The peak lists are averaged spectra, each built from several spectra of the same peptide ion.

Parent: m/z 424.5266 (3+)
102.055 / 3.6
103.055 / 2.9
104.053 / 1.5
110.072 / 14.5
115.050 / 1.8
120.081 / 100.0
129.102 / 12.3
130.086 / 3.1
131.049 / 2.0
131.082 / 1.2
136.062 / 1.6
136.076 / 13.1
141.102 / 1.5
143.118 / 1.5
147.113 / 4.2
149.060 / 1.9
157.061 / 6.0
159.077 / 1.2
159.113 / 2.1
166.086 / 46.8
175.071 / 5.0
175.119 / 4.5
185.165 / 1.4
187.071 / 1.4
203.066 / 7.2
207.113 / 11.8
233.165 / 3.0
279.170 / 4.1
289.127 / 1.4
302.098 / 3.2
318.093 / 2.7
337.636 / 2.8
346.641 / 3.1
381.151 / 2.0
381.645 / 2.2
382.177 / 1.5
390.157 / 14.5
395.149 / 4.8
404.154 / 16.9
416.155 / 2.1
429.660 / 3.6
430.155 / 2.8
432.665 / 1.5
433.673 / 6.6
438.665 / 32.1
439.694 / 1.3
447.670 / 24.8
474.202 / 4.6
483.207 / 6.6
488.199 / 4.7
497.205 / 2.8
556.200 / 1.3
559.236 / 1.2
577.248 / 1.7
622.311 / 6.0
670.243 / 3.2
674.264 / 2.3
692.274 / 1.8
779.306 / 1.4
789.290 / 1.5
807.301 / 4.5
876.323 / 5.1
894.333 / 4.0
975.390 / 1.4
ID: SDDTHNHSVLF
Confidence: near certain
Monoisotopic mass: 1270.5578 Da | Share of listed intensity explained: 65% | Protein: Xaa-Pro aminopeptidase (pepP, P15034)
Annotated peaks: 110.072 imm. H | 120.081 imm. F | 166.086 y(1) | 175.071 a(2) | 203.066 b(2) | 279.170 y(2) | 318.093 b(3) | 395.149 b(7)-H2O²⁺ | 404.154 b(7)²⁺ | 438.665 b(8)-H2O²⁺ | 447.670 b(8)²⁺ | 488.199 b(9)-H2O²⁺ | 497.205 b(9)²⁺ | 556.200 b(5) | 670.243 b(6) | 779.306 a(7) | 789.290 b(7)-H2O | 807.301 b(7) | 876.323 b(8)-H2O | 894.333 b(8) | 975.390 b(9)-H2O

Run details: Organism of origin: Escherichia coli. Precursors were fragmented using HCD.